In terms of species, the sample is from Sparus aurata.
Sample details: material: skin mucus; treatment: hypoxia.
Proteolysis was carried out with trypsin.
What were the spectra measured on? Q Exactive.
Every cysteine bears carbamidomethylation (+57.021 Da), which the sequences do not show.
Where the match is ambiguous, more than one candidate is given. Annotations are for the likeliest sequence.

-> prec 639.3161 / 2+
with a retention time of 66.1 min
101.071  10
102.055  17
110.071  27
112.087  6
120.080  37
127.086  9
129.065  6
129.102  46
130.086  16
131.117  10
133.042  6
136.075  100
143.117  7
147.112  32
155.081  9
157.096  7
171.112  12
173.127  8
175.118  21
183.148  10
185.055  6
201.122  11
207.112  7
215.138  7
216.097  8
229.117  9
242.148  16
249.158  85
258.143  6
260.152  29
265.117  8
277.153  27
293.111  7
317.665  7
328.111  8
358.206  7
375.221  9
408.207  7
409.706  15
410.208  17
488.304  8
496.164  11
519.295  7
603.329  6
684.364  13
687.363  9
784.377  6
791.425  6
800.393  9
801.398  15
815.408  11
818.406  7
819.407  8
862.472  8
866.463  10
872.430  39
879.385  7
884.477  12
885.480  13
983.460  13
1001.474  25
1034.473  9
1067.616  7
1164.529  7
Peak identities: 147.112: y1 +K, 375.221: y3 +VE, 488.304: y4 +L, 603.329: y5 +D, 815.408: y7 +PD, 408.207: y7^2, 872.430: y8 +G, 1001.474: y9 +E, 1164.529: y10 +Y, 277.153: b2 +LY, 129.102: y1-H2O, 130.086: y1-NH3, 258.143: y2-H2O, 983.460: y9-H2O, 249.158: a2, 127.086: internal GP-CO, 155.081: internal GP, 201.122: internal DL-CO, 229.117: internal DL, 265.117: internal YE-CO, 293.111: internal YE, 328.111: internal PDD, 102.055: imm. E, 136.075: imm. Y
Sequence: LYEGPDDLVEK
Confidence: 99%
Not ruled out: none in contention
Modifications: none; Formula: C57H88N12O21; Theoretical neutral mass: 1276.6187 Da; Matched intensity: 54%; Backbone bonds with an ion: 8 of 10; Protein: Receptor (TNFRSF)-interacting serine-threonine kinase 1, like (ripk1l, A0A671Y7F5); Location: 307-317; Protein's organism: Sparus aurata; Measured neutral mass: 1276.618 Da; Order not shown by the fragments: P5-D6, V9-E10
Probably co-isolated: IGRIEDVTPIPSDSTRR (3+, m/z 638.01): 171.112: b2, 175.118: y1, 519.295: y4, 684.364: b6, 818.406: y7, 884.477: b8